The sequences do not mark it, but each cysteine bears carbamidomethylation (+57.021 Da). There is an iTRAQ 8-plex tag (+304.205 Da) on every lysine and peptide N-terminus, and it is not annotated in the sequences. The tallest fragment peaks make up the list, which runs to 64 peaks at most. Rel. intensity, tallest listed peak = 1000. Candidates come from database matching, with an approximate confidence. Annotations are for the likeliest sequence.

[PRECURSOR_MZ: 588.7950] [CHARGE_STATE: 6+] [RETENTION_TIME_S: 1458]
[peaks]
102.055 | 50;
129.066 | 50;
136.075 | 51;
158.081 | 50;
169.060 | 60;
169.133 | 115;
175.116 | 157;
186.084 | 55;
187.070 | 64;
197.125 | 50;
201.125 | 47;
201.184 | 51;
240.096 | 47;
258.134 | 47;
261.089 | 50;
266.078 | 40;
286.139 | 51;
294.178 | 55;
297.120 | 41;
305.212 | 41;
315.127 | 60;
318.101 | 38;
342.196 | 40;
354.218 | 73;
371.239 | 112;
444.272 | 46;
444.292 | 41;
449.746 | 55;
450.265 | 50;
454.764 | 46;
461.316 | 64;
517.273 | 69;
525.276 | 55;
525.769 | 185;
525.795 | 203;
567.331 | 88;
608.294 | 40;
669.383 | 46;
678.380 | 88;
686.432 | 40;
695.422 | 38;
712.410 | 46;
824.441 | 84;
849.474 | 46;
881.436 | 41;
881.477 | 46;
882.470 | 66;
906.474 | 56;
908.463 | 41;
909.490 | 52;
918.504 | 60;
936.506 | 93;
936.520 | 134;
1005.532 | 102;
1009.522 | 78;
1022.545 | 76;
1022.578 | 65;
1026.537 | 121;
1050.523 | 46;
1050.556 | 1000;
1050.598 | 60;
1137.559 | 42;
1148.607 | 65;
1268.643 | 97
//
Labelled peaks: 1050.556 b6, 525.795 b6²⁺, 175.116 y1, 936.520 b5, 1026.537 y10, 371.239 y3, 1268.643 y12, 567.331 y5-NH3, 824.441 y7-NH3, 1009.522 y10-NH3, 354.218 y3-NH3, 517.273 b6-NH3²⁺, 187.070 internal-GE, 461.316 b1, 315.127 internal-QGE, 169.060 internal-GE-H2O, 918.504 b5-H2O, 294.178 internal-PPV, 449.746 y8²⁺, 286.139 internal-GEV, 136.075 imm. Y, 102.055 imm. E, 129.066 internal-GA, 261.089 internal-ME, 849.474 b4, 712.410 y6, 1137.559 y11-NH3, 297.120 internal-QGE-H2O, 305.212 tag ion, 686.432 b3
Assignment: RPQYSNPPVQGEVMEGADNQGAGEQGRPVR (0.90)
PTMs: only the fixed ones
Molecular formula: C140[13C]7H235N48[15N]O50S
Mass error: -0.4 ppm
Share of listed intensity explained: 61%
Protein: Y-box binding protein 1 (YBX1, A0ABI8AGC3)
Organism: Felis catus
Observed mass: 3526.726 Da
Residues the ladder does not order: P2-Q3, P7-D18, N19-Q20, G21-A22, G23-E24, Q25-R27, P28-V29

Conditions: Biological source: Felis catus. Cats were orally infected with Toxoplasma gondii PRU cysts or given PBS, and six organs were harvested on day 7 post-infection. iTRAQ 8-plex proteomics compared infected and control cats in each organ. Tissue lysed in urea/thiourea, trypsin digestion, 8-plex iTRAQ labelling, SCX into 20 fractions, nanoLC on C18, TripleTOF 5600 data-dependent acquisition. Conditions of this sample: time: 7 days post-infection. Protease for the digest: trypsin. Analysis was carried out on TripleTOF 5600.